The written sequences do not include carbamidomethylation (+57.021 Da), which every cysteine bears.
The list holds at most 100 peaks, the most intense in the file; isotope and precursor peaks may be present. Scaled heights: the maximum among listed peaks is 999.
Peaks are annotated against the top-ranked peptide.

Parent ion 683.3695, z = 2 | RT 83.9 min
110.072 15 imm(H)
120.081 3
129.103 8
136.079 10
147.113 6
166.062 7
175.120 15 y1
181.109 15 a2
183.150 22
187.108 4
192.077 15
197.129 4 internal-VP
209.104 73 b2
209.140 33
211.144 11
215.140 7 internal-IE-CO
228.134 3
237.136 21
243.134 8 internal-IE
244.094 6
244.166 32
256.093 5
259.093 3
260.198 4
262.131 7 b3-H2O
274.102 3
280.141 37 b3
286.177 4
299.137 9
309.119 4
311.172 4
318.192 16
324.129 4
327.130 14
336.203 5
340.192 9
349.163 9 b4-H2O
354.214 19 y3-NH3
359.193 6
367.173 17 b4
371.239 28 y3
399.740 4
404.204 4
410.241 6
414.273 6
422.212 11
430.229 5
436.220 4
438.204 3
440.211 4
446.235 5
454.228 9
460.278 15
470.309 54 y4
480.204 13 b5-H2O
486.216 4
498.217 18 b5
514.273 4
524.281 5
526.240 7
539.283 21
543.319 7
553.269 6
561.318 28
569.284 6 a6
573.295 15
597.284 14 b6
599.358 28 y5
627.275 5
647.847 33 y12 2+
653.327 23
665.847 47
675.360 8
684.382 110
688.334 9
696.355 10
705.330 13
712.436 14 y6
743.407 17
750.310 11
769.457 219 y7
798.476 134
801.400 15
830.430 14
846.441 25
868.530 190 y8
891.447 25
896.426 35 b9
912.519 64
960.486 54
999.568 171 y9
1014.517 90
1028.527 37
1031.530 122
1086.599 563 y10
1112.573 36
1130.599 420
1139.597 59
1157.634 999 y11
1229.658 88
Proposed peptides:
* AHASMVGIEVPVR (prob. 0.99)
Mods: none | Elemental formula: C59H100N18O17S | Monoisotopic mass: 1364.7235 Da | Precursor mass error: +0.7 ppm | Bond coverage: 11 of 12 | Source protein: Phosphoglycerate kinase (BN1205_009660, B9QI15) | Protein positions: 173-185 | Taxon: Toxoplasma gondii | Neutral mass: 1364.724 Da | Order not fixed by the main ion series: P11-V12
Probable co-eluting peptide: PLENLEEEGLPK (2+, m/z 684.36): y1 = 147.113; b2 = 211.144; y2 = 244.166; y4 = 414.273; b4 = 454.228; y5 = 543.319; b6 = 696.355; y7 = 801.400; y9 = 1028.527

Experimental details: The study's record names Homo sapiens and Toxoplasma gondii RH. Sample conditions: strain: RH AP2XII-1 mAID / AP2XI-2 mAID; material: infected human foreskin fibroblast cells; genotype: AP2XII-1 and AP2XI-2 conditional double knockdown (auxin-inducible degron); treatment: indole-3-acetic acid (AP2 depletion); time: 48 h; medium: DMEM with 10% fetal bovine serum. Enzymatic digestion was performed using trypsin. The experiment used Q Exactive HF as its mass spectrometer.